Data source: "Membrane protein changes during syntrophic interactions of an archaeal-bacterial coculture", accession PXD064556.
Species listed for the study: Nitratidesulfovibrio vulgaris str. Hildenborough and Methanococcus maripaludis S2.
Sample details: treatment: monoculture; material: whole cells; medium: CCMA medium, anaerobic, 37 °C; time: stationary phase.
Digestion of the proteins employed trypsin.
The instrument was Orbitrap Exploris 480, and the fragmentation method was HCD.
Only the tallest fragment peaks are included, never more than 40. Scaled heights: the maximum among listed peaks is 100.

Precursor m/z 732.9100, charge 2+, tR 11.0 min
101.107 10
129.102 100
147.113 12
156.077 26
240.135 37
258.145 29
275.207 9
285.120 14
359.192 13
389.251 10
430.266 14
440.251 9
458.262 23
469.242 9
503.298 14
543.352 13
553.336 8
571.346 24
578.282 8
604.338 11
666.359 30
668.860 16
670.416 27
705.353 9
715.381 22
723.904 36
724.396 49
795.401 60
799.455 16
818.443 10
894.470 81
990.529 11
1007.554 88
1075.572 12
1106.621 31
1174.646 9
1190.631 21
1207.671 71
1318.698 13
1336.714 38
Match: KETVLVEYNNKK
ID confidence: 99%
PTMs: none; Molecular formula: C65H109N17O21; Monoisotopic mass: 1463.7984 Da; Mass error: +4.8 ppm; Cleavages seen: 11 of 11; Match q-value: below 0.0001; Taxon: Methanococcus maripaludis; Precursor neutral mass: 1463.805 Da
Identified fragments: a1 101.107, y1-H2O 129.102, y1 147.113, b2-H2O 240.135, b2 258.145, y2 275.207, b3 359.192, y3 389.251, a4 430.266, b4-H2O 440.251, b4 458.262, y4 503.298, a5 543.352, b5-H2O 553.336, b5 571.346, y10++ 604.338, y5 666.359, y11++ 668.860, b6 670.416, prec-H2O++ 723.904, prec-NH3++ 724.396, y6 795.401, b7 799.455, y7 894.470, y8-NH3 990.529, y8 1007.554, y9 1106.621, y10 1207.671, b11 1318.698, y11 1336.714